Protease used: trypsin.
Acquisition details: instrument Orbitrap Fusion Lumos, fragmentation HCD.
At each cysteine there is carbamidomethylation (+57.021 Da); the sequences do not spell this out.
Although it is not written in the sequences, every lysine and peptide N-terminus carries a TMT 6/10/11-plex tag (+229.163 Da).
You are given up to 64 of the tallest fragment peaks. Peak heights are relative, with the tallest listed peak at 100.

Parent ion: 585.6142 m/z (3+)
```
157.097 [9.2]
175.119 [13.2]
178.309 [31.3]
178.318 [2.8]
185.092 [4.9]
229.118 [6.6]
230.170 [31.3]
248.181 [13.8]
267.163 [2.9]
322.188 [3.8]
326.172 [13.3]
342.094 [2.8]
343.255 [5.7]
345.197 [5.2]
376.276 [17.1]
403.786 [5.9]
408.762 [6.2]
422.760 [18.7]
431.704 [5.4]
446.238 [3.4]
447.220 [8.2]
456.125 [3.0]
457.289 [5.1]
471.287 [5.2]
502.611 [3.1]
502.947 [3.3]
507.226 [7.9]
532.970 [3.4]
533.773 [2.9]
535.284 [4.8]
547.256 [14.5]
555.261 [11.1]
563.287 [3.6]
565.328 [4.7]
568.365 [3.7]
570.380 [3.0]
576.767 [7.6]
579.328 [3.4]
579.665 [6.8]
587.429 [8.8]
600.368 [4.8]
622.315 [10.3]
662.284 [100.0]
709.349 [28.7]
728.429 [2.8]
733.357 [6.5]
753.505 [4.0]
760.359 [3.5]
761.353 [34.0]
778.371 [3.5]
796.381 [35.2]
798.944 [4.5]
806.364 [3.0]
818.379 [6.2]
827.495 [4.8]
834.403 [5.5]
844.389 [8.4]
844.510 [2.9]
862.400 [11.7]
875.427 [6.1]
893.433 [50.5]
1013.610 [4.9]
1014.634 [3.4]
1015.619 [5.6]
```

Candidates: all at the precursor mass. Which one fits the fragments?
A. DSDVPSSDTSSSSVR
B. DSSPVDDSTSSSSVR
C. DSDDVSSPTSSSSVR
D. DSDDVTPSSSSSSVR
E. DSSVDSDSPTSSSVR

Choice D, DSDDVTPSSSSSSVR.

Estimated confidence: 0.99
Fragment matches:
175.119: y1
535.284: y5
622.315: y6
709.349: y7
796.381: y8
893.433: y9
447.220: y9 2+
345.197: b1
547.256: b3
662.284: b4
761.353: b5
862.400: b6
778.371: y8-H2O
875.427: y9-H2O
844.389: b6-H2O
733.357: a5
834.403: a6
157.097: PS-CO internal
185.092: PS internal
230.170: tag ion